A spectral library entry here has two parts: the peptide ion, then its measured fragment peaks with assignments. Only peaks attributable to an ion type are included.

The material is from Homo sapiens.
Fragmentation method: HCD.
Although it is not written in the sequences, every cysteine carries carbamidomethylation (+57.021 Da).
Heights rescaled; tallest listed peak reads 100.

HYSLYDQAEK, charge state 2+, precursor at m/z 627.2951
110.072 92 Imm-H
129.103 45 y1-18
130.086 12 y1-17
136.076 58 Imm-Y
147.113 22 y1
173.093 5 internal AE-28
201.088 11 internal AE
244.092 6 internal DQ
258.146 6 y2-18
273.135 90 a2
301.131 100 b2
347.192 10 y3
370.146 6 b3-18
392.181 6 internal LYD
407.160 6 internal YDQ
457.241 12 y4-18
458.227 11 y4-17
475.251 12 y4
501.251 10 b4
590.276 7 y5
618.291 7 precursor-18^2
664.311 10 b5
753.348 13 y6
907.393 7 b7
953.456 58 y8
1116.529 34 y9
Match confidence: 0.99

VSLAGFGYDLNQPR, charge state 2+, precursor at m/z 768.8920
120.081 63 Imm-F
136.076 39 Imm-Y
169.096 9 b2-18
173.129 19 internal SL-28
175.119 20 y1
183.113 12 internal SL-18
185.130 8 internal LA
187.106 14 b2
201.122 14 internal SL
228.134 17 internal LN
272.169 45 y2
276.132 9 internal AGF
282.180 44 b3-18
300.189 8 b3
400.231 10 y3
410.241 8 b5-18
514.277 10 y4
627.361 66 y5
742.382 38 y6
905.447 17 y7
962.462 100 y8
1109.547 17 y9
1166.558 83 y10
1237.583 34 y11
Match confidence: 0.99